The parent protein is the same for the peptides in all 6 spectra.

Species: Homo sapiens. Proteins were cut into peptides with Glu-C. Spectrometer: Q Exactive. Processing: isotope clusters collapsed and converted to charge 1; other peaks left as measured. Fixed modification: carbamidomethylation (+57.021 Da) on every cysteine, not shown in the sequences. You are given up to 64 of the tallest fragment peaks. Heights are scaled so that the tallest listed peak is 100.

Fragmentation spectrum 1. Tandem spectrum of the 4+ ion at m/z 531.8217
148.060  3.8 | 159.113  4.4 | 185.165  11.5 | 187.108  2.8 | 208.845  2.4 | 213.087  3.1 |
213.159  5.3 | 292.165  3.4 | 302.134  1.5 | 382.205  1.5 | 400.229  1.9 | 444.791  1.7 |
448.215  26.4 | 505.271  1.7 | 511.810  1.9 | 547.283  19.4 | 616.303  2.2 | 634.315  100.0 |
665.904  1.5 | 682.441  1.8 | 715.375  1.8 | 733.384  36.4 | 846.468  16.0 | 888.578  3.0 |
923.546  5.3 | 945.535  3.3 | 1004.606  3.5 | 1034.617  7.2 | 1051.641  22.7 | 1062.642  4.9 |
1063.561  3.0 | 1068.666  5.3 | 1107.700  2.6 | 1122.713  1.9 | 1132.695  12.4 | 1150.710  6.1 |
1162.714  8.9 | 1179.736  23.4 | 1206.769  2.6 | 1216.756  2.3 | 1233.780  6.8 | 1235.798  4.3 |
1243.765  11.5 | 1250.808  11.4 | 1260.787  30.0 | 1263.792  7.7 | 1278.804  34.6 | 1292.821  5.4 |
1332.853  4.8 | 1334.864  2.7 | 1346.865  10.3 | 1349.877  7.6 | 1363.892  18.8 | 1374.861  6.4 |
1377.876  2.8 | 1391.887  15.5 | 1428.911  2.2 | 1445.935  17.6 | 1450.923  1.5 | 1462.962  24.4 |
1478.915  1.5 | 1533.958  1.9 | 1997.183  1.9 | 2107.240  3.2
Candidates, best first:
1. KKKRFTVYKVLVSVGRSE (high)
Peak identities:
148.060  3.8 (y1) | 159.113  4.4 (int. VS-CO) | 185.165  11.5 (int. VL-CO) | 187.108  2.8 (int. VS) | 208.845  2.4 (none) | 213.087  3.1 (none) |
213.159  5.3 (int. VL) | 292.165  3.4 (int. YK) | 302.134  1.5 (none) | 382.205  1.5 (none) | 400.229  1.9 (int. SVGR) | 444.791  1.7 (b7²⁺) |
448.215  26.4 (y4) | 505.271  1.7 (none) | 511.810  1.9 (none) | 547.283  19.4 (y5) | 616.303  2.2 (y6-H2O) | 634.315  100.0 (y6) |
665.904  1.5 (none) | 682.441  1.8 (none) | 715.375  1.8 (y7-H2O) | 733.384  36.4 (y7) | 846.468  16.0 (y8) | 888.578  3.0 (b7) |
923.546  5.3 (none) | 945.535  3.3 (y9) | 1004.606  3.5 (none) | 1034.617  7.2 (b8-NH3) | 1051.641  22.7 (b8) | 1062.642  4.9 (parent²⁺) |
1063.561  3.0 (none) | 1068.666  5.3 (none) | 1107.700  2.6 (none) | 1122.713  1.9 (none) | 1132.695  12.4 (none) | 1150.710  6.1 (none) |
1162.714  8.9 (b9-NH3) | 1179.736  23.4 (b9) | 1206.769  2.6 (none) | 1216.756  2.3 (none) | 1233.780  6.8 (none) | 1235.798  4.3 (none) |
1243.765  11.5 (none) | 1250.808  11.4 (a10) | 1260.787  30.0 (b10-H2O) | 1263.792  7.7 (none) | 1278.804  34.6 (b10) | 1292.821  5.4 (none) |
1332.853  4.8 (none) | 1334.864  2.7 (none) | 1346.865  10.3 (none) | 1349.877  7.6 (none) | 1363.892  18.8 (a11) | 1374.861  6.4 (b11-NH3) |
1377.876  2.8 (none) | 1391.887  15.5 (b11) | 1428.911  2.2 (none) | 1445.935  17.6 (none) | 1450.923  1.5 (none) | 1462.962  24.4 (none) |
1478.915  1.5 (none) | 1533.958  1.9 (none) | 1997.183  1.9 (none) | 2107.240  3.2 (none)

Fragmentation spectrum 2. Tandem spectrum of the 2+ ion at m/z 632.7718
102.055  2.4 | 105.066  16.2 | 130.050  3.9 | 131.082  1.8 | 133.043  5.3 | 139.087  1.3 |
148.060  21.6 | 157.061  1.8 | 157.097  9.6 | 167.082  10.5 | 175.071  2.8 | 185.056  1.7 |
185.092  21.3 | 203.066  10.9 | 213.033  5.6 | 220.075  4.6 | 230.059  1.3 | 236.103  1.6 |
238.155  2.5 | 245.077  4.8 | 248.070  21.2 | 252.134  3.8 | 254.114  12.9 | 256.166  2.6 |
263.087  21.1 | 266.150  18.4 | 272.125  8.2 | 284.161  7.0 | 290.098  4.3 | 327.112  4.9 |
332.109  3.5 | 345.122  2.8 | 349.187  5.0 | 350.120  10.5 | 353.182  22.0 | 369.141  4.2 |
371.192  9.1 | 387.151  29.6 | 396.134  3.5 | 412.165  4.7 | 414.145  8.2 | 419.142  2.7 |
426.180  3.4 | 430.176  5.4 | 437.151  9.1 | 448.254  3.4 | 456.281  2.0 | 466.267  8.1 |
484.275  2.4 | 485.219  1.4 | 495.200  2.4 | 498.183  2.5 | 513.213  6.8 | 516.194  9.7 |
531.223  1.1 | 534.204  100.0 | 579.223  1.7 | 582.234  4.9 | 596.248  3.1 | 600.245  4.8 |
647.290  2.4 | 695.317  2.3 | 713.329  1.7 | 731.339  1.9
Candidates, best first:
1. SCPSVSIPSSDE (high)
Peak identities:
102.055  2.4 (E immonium) | 105.066  16.2 (none) | 130.050  3.9 (y1-H2O) | 131.082  1.8 (none) | 133.043  5.3 (C(cam) immonium) | 139.087  1.3 (none) |
148.060  21.6 (y1) | 157.061  1.8 (int. SS-H2O) | 157.097  9.6 (int. PS-CO) | 167.082  10.5 (int. PS-H2O) | 175.071  2.8 (int. SS) | 185.056  1.7 (int. SD-H2O) |
185.092  21.3 (int. PS) | 203.066  10.9 (int. SD) | 213.033  5.6 (none) | 220.075  4.6 (a2) | 230.059  1.3 (b2-H2O) | 236.103  1.6 (none) |
238.155  2.5 (none) | 245.077  4.8 (y2-H2O) | 248.070  21.2 (b2) | 252.134  3.8 (none) | 254.114  12.9 (int. PSS-H2O) | 256.166  2.6 (none) |
263.087  21.1 (y2) | 266.150  18.4 (int. PSV-H2O) | 272.125  8.2 (int. PSS) | 284.161  7.0 (int. PSV) | 290.098  4.3 (int. SSD) | 327.112  4.9 (b3-H2O) |
332.109  3.5 (y3-H2O) | 345.122  2.8 (b3) | 349.187  5.0 (none) | 350.120  10.5 (y3) | 353.182  22.0 (none) | 369.141  4.2 (none) |
371.192  9.1 (int. PSVS) | 387.151  29.6 (int. PSSD) | 396.134  3.5 (none) | 412.165  4.7 (none) | 414.145  8.2 (b4-H2O) | 419.142  2.7 (y4-H2O) |
426.180  3.4 (none) | 430.176  5.4 (none) | 437.151  9.1 (y4) | 448.254  3.4 (none) | 456.281  2.0 (none) | 466.267  8.1 (none) |
484.275  2.4 (int. PSVSI) | 485.219  1.4 (none) | 495.200  2.4 (none) | 498.183  2.5 (none) | 513.213  6.8 (b5-H2O) | 516.194  9.7 (y5-H2O) |
531.223  1.1 (b5) | 534.204  100.0 (y5) | 579.223  1.7 (none) | 582.234  4.9 (none) | 596.248  3.1 (none) | 600.245  4.8 (b6-H2O) |
647.290  2.4 (y6) | 695.317  2.3 (none) | 713.329  1.7 (b7-H2O) | 731.339  1.9 (b7)

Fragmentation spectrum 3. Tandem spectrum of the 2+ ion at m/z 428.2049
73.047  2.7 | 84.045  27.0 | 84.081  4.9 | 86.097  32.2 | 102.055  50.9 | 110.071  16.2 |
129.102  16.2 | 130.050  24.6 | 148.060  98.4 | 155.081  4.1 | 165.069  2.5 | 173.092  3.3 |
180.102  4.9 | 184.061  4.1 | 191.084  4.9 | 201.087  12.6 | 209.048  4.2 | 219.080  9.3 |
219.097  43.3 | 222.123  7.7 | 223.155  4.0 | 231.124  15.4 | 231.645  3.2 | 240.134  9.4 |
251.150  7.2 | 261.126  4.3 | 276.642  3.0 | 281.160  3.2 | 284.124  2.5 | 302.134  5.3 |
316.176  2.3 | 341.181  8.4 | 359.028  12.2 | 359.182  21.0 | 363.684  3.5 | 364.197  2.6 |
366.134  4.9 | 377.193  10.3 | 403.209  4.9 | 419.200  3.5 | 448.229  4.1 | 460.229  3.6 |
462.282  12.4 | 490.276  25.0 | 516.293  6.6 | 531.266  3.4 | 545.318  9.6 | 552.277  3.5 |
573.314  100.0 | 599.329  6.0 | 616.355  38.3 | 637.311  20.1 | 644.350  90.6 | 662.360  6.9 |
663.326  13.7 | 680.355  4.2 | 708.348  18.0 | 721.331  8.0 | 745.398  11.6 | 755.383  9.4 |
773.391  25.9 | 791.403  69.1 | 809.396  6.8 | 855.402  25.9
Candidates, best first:
1. (pyro)-QKHIM(ox)AE (high)
Peak identities:
73.047  2.7 (none) | 84.045  27.0 (a1) | 84.081  4.9 (K-NH3 immonium) | 86.097  32.2 (L/I immonium) | 102.055  50.9 (E immonium) | 110.071  16.2 (H immonium) |
129.102  16.2 (none) | 130.050  24.6 (y1-H2O) | 148.060  98.4 (y1) | 155.081  4.1 (none) | 165.069  2.5 (none) | 173.092  3.3 (none) |
180.102  4.9 (none) | 184.061  4.1 (none) | 191.084  4.9 (none) | 201.087  12.6 (y2-H2O) | 209.048  4.2 (none) | 219.080  9.3 (none) |
219.097  43.3 (y2) | 222.123  7.7 (b2-H2O) | 223.155  4.0 (none) | 231.124  15.4 (none) | 231.645  3.2 (none) | 240.134  9.4 (b2) |
251.150  7.2 (none) | 261.126  4.3 (none) | 276.642  3.0 (none) | 281.160  3.2 (none) | 284.124  2.5 (none) | 302.134  5.3 (y3-CH4SO) |
316.176  2.3 (none) | 341.181  8.4 (none) | 359.028  12.2 (none) | 359.182  21.0 (b3-H2O) | 363.684  3.5 (y6-H2O²⁺) | 364.197  2.6 (none) |
366.134  4.9 (y3) | 377.193  10.3 (b3) | 403.209  4.9 (none) | 419.200  3.5 (parent-H2O²⁺) | 448.229  4.1 (none) | 460.229  3.6 (none) |
462.282  12.4 (a4) | 490.276  25.0 (b4) | 516.293  6.6 (none) | 531.266  3.4 (none) | 545.318  9.6 (none) | 552.277  3.5 (y5-CH4SO) |
573.314  100.0 (b5-CH4SO) | 599.329  6.0 (none) | 616.355  38.3 (none) | 637.311  20.1 (b5) | 644.350  90.6 (b6-CH4SO) | 662.360  6.9 (none) |
663.326  13.7 (none) | 680.355  4.2 (a6) | 708.348  18.0 (b6) | 721.331  8.0 (none) | 745.398  11.6 (none) | 755.383  9.4 (none) |
773.391  25.9 (none) | 791.403  69.1 (none) | 809.396  6.8 (none) | 855.402  25.9 (parent)

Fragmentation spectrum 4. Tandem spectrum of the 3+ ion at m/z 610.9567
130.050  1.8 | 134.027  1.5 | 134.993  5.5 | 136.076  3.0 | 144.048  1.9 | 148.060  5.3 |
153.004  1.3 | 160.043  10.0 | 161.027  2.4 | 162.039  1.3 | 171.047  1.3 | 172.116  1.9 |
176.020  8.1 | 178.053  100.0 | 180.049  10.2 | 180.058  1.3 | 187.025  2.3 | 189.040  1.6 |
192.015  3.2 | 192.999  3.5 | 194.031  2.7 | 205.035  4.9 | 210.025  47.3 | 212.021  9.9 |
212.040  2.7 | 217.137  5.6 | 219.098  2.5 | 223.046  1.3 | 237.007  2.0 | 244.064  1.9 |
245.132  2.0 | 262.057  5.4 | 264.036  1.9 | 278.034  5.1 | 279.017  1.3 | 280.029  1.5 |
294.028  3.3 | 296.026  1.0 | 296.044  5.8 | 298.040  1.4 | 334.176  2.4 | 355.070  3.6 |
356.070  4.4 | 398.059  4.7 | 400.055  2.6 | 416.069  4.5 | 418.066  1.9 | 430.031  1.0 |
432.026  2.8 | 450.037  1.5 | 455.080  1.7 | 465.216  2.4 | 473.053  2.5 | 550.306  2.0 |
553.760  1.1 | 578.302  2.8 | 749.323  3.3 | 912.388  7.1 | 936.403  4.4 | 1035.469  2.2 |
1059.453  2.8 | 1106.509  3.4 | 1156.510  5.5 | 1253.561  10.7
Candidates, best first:
1. MLYGLPPFYCRDVAE (high)
Peak identities:
130.050  1.8 (y1-H2O) | 134.027  1.5 (none) | 134.993  5.5 (none) | 136.076  3.0 (Y immonium) | 144.048  1.9 (none) | 148.060  5.3 (y1) |
153.004  1.3 (none) | 160.043  10.0 (none) | 161.027  2.4 (none) | 162.039  1.3 (none) | 171.047  1.3 (none) | 172.116  1.9 (none) |
176.020  8.1 (none) | 178.053  100.0 (none) | 180.049  10.2 (none) | 180.058  1.3 (none) | 187.025  2.3 (none) | 189.040  1.6 (none) |
192.015  3.2 (none) | 192.999  3.5 (none) | 194.031  2.7 (none) | 205.035  4.9 (none) | 210.025  47.3 (none) | 212.021  9.9 (none) |
212.040  2.7 (none) | 217.137  5.6 (a2) | 219.098  2.5 (y2) | 223.046  1.3 (none) | 237.007  2.0 (none) | 244.064  1.9 (none) |
245.132  2.0 (b2) | 262.057  5.4 (none) | 264.036  1.9 (none) | 278.034  5.1 (none) | 279.017  1.3 (none) | 280.029  1.5 (none) |
294.028  3.3 (none) | 296.026  1.0 (none) | 296.044  5.8 (none) | 298.040  1.4 (none) | 334.176  2.4 (none) | 355.070  3.6 (none) |
356.070  4.4 (none) | 398.059  4.7 (none) | 400.055  2.6 (none) | 416.069  4.5 (none) | 418.066  1.9 (none) | 430.031  1.0 (none) |
432.026  2.8 (none) | 450.037  1.5 (none) | 455.080  1.7 (none) | 465.216  2.4 (b4) | 473.053  2.5 (none) | 550.306  2.0 (a5) |
553.760  1.1 (none) | 578.302  2.8 (b5) | 749.323  3.3 (y6) | 912.388  7.1 (y7) | 936.403  4.4 (none) | 1035.469  2.2 (none) |
1059.453  2.8 (y8) | 1106.509  3.4 (none) | 1156.510  5.5 (y9) | 1253.561  10.7 (y10)

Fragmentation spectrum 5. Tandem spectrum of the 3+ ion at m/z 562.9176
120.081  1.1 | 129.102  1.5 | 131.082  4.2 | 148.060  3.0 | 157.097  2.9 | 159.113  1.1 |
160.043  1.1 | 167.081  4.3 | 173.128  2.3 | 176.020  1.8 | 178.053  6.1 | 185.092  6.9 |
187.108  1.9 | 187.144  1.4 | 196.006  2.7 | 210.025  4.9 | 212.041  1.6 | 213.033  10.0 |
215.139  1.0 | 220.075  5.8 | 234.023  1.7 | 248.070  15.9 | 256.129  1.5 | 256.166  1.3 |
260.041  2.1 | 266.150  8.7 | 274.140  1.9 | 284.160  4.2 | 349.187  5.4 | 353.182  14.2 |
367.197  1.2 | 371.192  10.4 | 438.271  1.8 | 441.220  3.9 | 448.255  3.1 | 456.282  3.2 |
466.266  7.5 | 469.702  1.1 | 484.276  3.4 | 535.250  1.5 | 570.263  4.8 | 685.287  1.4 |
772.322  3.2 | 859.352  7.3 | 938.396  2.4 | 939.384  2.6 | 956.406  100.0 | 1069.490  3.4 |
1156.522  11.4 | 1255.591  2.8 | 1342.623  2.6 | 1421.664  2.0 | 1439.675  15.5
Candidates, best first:
1. SCPSVSIPSSDEHRE (high)
Peak identities:
120.081  1.1 (none) | 129.102  1.5 (none) | 131.082  4.2 (none) | 148.060  3.0 (y1) | 157.097  2.9 (int. PS-CO) | 159.113  1.1 (int. SV-CO) |
160.043  1.1 (none) | 167.081  4.3 (int. PS-H2O) | 173.128  2.3 (none) | 176.020  1.8 (none) | 178.053  6.1 (none) | 185.092  6.9 (int. PS) |
187.108  1.9 (int. SV) | 187.144  1.4 (none) | 196.006  2.7 (none) | 210.025  4.9 (none) | 212.041  1.6 (none) | 213.033  10.0 (none) |
215.139  1.0 (none) | 220.075  5.8 (a2) | 234.023  1.7 (none) | 248.070  15.9 (b2) | 256.129  1.5 (int. SVS-H2O) | 256.166  1.3 (none) |
260.041  2.1 (none) | 266.150  8.7 (int. PSV-H2O) | 274.140  1.9 (int. SVS) | 284.160  4.2 (int. PSV) | 349.187  5.4 (none) | 353.182  14.2 (none) |
367.197  1.2 (none) | 371.192  10.4 (int. PSVS) | 438.271  1.8 (none) | 441.220  3.9 (y3) | 448.255  3.1 (none) | 456.282  3.2 (none) |
466.266  7.5 (none) | 469.702  1.1 (y8-H2O²⁺) | 484.276  3.4 (int. PSVSI) | 535.250  1.5 (y9²⁺) | 570.263  4.8 (y4) | 685.287  1.4 (y5) |
772.322  3.2 (y6) | 859.352  7.3 (y7) | 938.396  2.4 (y8-H2O) | 939.384  2.6 (y8-NH3) | 956.406  100.0 (y8) | 1069.490  3.4 (y9) |
1156.522  11.4 (y10) | 1255.591  2.8 (y11) | 1342.623  2.6 (y12) | 1421.664  2.0 (y13-H2O) | 1439.675  15.5 (y13)

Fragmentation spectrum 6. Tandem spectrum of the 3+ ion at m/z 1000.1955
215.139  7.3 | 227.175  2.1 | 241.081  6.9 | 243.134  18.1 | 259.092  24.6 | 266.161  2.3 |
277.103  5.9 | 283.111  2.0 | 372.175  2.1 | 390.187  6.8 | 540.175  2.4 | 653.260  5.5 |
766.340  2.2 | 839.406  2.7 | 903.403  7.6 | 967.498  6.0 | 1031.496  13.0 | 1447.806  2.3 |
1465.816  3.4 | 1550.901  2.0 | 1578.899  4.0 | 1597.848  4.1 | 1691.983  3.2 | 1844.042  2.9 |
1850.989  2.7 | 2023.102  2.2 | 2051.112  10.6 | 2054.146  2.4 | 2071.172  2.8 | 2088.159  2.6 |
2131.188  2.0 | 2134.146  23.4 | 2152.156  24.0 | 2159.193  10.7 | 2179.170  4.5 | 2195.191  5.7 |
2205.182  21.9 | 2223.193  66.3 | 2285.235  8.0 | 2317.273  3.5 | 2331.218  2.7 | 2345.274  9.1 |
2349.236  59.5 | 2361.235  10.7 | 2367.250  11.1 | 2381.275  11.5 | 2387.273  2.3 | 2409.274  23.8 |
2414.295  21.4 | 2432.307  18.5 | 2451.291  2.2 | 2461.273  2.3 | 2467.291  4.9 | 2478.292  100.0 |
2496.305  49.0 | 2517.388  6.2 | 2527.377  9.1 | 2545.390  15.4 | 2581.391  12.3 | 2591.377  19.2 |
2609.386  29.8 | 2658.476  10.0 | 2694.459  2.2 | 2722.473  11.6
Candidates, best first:
1. M(ox)YDNILHKPLSLRPGVSLTAWSILEE (high)
Peak identities:
215.139  7.3 (int. LT) | 227.175  2.1 (int. IL) | 241.081  6.9 (none) | 243.134  18.1 (int. LE) | 259.092  24.6 (y2-H2O) | 266.161  2.3 (int. HK) |
277.103  5.9 (y2) | 283.111  2.0 (a2) | 372.175  2.1 (y3-H2O) | 390.187  6.8 (y3) | 540.175  2.4 (b4) | 653.260  5.5 (b5) |
766.340  2.2 (b6) | 839.406  2.7 (b7-CH4SO) | 903.403  7.6 (b7) | 967.498  6.0 (b8-CH4SO) | 1031.496  13.0 (b8) | 1447.806  2.3 (none) |
1465.816  3.4 (none) | 1550.901  2.0 (none) | 1578.899  4.0 (none) | 1597.848  4.1 (b13) | 1691.983  3.2 (none) | 1844.042  2.9 (none) |
1850.989  2.7 (b16) | 2023.102  2.2 (a18) | 2051.112  10.6 (b18) | 2054.146  2.4 (none) | 2071.172  2.8 (none) | 2088.159  2.6 (b19-CH4SO) |
2131.188  2.0 (none) | 2134.146  23.4 (b19-H2O) | 2152.156  24.0 (b19) | 2159.193  10.7 (b20-CH4SO) | 2179.170  4.5 (none) | 2195.191  5.7 (a20) |
2205.182  21.9 (b20-H2O) | 2223.193  66.3 (b20) | 2285.235  8.0 (none) | 2317.273  3.5 (none) | 2331.218  2.7 (none) | 2345.274  9.1 (b21-CH4SO) |
2349.236  59.5 (none) | 2361.235  10.7 (none) | 2367.250  11.1 (none) | 2381.275  11.5 (a21) | 2387.273  2.3 (none) | 2409.274  23.8 (b21) |
2414.295  21.4 (none) | 2432.307  18.5 (b22-CH4SO) | 2451.291  2.2 (none) | 2461.273  2.3 (none) | 2467.291  4.9 (none) | 2478.292  100.0 (b22-H2O) |
2496.305  49.0 (b22) | 2517.388  6.2 (none) | 2527.377  9.1 (none) | 2545.390  15.4 (b23-CH4SO) | 2581.391  12.3 (a23) | 2591.377  19.2 (b23-H2O) |
2609.386  29.8 (b23) | 2658.476  10.0 (b24-CH4SO) | 2694.459  2.2 (none) | 2722.473  11.6 (b24)

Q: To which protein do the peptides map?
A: Serine/threonine-protein kinase Sgk3 (SGK3, Q96BR1).

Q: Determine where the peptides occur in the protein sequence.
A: SCPSVSIPSSDE (12-23), SCPSVSIPSSDEHRE (12-26), KKKRFTVYKVLVSVGRSE (27-44), QKHIMAE (204-210), MLYGLPPFYCRDVAE (354-368), MYDNILHKPLSLRPGVSLTAWSILEE (369-394).

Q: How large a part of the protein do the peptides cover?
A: Sequence coverage: 81/496 residues, 16%.